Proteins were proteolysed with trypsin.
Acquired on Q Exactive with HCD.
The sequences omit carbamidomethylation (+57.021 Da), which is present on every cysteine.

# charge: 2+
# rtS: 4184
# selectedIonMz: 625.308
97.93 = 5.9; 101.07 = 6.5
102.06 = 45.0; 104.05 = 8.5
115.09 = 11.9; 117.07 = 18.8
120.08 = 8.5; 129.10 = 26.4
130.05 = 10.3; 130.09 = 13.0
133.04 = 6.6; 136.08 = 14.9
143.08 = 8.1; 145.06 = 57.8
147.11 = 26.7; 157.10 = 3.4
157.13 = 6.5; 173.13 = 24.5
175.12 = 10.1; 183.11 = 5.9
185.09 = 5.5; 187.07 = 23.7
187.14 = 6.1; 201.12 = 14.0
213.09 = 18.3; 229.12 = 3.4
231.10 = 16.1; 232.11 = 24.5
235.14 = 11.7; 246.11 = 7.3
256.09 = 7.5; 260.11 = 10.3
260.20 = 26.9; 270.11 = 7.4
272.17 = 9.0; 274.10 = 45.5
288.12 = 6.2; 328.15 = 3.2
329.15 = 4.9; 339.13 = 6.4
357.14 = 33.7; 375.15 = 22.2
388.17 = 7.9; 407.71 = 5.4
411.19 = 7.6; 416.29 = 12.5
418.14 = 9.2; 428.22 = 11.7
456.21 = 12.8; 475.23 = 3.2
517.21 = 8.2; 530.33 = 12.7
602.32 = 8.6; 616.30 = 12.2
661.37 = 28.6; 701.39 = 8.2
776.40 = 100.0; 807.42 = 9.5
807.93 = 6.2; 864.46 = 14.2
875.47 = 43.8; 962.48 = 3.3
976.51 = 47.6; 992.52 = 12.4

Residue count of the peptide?
A total of 12 residues.

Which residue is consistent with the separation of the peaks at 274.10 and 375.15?
Delta = 101.05; match: threonine (T) (residue mass 101.05).

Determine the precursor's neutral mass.
Take the m/z, subtract 1.00728, multiply what remains by 2, and you get 1248.601 Da.

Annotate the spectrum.
ion	m/z
y1+ +K	147.11
y2+ +L	260.20
y4+ +GV	416.29
y5+ +N	530.33
y6+ +M	661.37
y7+ +D	776.40
y8+ +V	875.47
y9+ +T	976.51
b2+ +SG	145.06
b3+ +E	274.10
b4+ +T	375.15
y1-H2O+	129.10
y1-NH3+	130.09
b3-H2O+	256.09
b4-H2O+	357.14
b5-H2O+	456.21
a2+	117.07
a3+	246.11
precursor-H2O++	616.30
internal-GV	157.10
internal-TV-CO	173.13
internal-TV-H2O	183.11
internal-GE	187.07
internal-TV	201.12
internal-ET-H2O	213.09
internal-ET	231.10
internal-GET-H2O	270.11
internal-GET	288.12
internal-DMNG	418.14
E immonium	102.06
M immonium	104.05

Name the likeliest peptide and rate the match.
- SGETVDMNGVLK	99%

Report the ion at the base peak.
mz=776.40; ion=y7+; description=the last 7 residues (DMNGVLK), charge 1+

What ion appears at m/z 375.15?
The ion b4+ gives the peak at m/z 375.15; it corresponds to the first 4 residues (SGET), charge 1+.

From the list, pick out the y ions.
y1, y2, y4, y5, y6, y7, y8 and y9.